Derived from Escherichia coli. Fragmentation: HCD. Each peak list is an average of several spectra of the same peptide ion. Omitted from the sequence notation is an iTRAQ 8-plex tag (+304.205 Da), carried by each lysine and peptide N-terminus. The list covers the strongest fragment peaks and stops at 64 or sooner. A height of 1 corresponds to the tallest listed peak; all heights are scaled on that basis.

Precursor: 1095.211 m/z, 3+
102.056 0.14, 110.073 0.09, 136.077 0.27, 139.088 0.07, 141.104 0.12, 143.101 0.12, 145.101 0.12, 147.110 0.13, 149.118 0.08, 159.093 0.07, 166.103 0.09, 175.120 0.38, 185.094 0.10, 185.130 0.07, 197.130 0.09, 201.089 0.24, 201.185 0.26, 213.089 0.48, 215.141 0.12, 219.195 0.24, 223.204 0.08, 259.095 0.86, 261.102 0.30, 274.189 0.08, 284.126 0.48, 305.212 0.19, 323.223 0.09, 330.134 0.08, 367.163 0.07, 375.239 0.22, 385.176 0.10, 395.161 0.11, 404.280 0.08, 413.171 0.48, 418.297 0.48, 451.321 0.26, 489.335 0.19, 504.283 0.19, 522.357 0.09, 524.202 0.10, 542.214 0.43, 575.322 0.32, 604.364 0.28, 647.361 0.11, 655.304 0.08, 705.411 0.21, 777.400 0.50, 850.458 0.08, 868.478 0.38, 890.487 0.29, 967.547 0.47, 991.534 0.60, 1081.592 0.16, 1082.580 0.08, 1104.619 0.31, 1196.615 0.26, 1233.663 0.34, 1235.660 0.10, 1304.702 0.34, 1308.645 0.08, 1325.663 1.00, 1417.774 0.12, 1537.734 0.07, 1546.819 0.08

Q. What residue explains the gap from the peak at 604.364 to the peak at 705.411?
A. The interval measures 101.047 and matches threonine (T), residue mass 101.048.

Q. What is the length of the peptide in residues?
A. It contains 27 residues.

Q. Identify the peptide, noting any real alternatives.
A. IADTYVNDEPDAEELAEITLMAAETVR
Probability correct: 99%

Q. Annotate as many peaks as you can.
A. immonium E = 102.056, immonium Y = 136.077, y1 = 175.120, int(PD-CO) = 185.094, int(LA) = 185.130, int(IT-H2O) = 197.130, int(AE) = 201.089, int(PD) = 213.089, int(IT) = 215.141, int(EE) = 259.095, y2 = 274.189, int(PDA) = 284.126, intact tag = 305.212, int(AEE) = 330.134, y3 = 375.239, int(EPDA) = 413.171, b1 = 418.297, b2 = 489.335, y4 = 504.283, int(PDAEE) = 542.214, y5 = 575.322, b3 = 604.364, int(PDAEEL) = 655.304, b4 = 705.411, y7 = 777.400, b5-H2O = 850.458, b5 = 868.478, y8 = 890.487, b6 = 967.547, y9 = 991.534, b7 = 1081.592, b7 13C = 1082.580, y10 = 1104.619, b8 = 1196.615, y11 = 1233.663, y12 = 1304.702, b9-NH3 = 1308.645, b9 = 1325.663, y13 = 1417.774, b11 = 1537.734, y14 = 1546.819

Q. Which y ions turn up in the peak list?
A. y1, y2, y3, y4, y5, y7, y8, y9, y10, y11, y12, y13 and y14.

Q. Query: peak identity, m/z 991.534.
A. The ion y9 accounts for m/z 991.534: the last 9 residues (TLMAAETVR), charge 1+.

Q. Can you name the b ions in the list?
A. b1, b2, b3, b4, b5, b6, b7, b8, b9 and b11.

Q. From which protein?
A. NADP-dependent malic enzyme (maeB, P76558), residues 595 to 621.